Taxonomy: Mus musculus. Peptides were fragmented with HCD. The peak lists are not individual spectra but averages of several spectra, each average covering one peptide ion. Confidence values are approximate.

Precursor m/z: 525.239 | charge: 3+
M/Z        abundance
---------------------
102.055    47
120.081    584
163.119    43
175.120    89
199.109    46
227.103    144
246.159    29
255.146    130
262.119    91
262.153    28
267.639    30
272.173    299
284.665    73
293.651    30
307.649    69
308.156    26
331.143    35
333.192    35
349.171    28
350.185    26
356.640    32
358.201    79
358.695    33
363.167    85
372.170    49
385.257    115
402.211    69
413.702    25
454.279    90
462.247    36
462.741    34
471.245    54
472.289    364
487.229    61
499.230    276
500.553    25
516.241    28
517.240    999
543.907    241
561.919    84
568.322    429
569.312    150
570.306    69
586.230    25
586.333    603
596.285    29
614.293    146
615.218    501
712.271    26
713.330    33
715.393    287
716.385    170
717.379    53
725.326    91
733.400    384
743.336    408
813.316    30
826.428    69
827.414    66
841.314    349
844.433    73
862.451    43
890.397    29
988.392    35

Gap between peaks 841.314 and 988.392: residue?
Spacing 147.078 -> phenylalanine (F), residue mass 147.068.

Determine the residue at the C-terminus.
That is arginine (R).

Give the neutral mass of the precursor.
From (m/z − 1.00728) × 3 we get 1572.695 Da.

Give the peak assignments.
imm(E) at 102.06 | imm(F) at 120.08 | y1 at 175.12 | internal PE-CO at 199.11 | internal PE at 227.10 | b1 at 246.16 | y2-NH3 at 255.15 | internal FN at 262.12 | y2 at 272.17 | y5-H2O²⁺ at 284.67 | b2 at 333.19 | y6-H2O²⁺ at 358.20 | y6-NH3²⁺ at 358.70 | y3 at 385.26 | b3-H3PO4 at 402.21 | y4-H2O at 454.28 | y8-H2O²⁺ at 471.25 | y4 at 472.29 | b4-H3PO4 at 517.24 | y5-H2O at 568.32 | y5-NH3 at 569.31 | y5-NH3 M+1 at 570.31 | y5 at 586.33 | b5-H3PO4 at 614.29 | b4 at 615.22 | b5 at 712.27 | y6-H2O at 715.39 | y6-NH3 at 716.39 | y6-NH3 M+1 at 717.38 | y6 at 733.40 | b6-H3PO4 at 743.34 | a6 at 813.32 | b6 at 841.31 | y7-H2O at 844.43 | y7 at 862.45 | b7-H3PO4 at 890.40 | b7 at 988.39

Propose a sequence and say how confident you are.
1. [iTRAQ4plex]-TSS[Phospho]DPEFNSLPR (90%)
2. [iTRAQ4plex]-TS[Phospho]SDPEFNSLPR (10%)

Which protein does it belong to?
PML-RARA-regulated adapter molecule 1 (Pram1, Q6BCL1), residues 366 to 377.

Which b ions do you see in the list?
b1, b2, b4, b5, b6 and b7.